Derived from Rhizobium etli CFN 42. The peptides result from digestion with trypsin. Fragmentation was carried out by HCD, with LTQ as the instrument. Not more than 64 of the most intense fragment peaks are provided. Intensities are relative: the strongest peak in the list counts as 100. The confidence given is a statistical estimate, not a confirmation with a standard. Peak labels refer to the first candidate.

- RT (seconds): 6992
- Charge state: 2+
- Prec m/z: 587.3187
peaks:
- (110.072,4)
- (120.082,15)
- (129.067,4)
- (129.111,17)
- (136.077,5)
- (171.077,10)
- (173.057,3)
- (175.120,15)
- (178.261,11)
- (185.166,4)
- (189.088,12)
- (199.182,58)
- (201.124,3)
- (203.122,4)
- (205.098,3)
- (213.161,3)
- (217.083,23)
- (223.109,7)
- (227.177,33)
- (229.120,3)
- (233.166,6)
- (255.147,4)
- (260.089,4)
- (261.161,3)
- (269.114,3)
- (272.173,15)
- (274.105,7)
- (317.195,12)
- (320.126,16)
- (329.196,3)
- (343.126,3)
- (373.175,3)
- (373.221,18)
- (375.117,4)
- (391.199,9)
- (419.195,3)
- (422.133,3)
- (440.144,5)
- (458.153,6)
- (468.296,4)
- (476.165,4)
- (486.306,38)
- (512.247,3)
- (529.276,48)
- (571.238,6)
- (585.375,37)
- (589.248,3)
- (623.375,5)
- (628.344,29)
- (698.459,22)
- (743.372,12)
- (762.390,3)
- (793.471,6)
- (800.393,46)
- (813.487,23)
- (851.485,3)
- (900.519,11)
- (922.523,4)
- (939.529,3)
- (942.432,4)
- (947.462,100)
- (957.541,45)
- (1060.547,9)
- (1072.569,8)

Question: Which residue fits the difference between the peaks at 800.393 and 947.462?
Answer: Gap: 147.069 | Match: phenylalanine (F) | Residue mass: 147.068

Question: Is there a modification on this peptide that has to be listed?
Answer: None.

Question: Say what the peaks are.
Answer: 175.120: y(1) +R | 317.195: y(3) +AA | 529.276: y(5) +PD | 628.344: y(6) +V | 743.372: y(7) +D | 800.393: y(8) +G | 947.462: y(9) +F | 1060.547: y(10) +L | 227.177: b(2) +IL | 512.247: y(5)-NH3 | 199.182: a(2) | 173.057: internal GD | 205.098: internal FG | 233.166: internal LF-CO | 261.161: internal LF | 320.126: internal FGD | 419.195: internal FGDV | 120.082: F immonium

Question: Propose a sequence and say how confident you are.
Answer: ILFGDVPDAAR
Estimated confidence: 0.99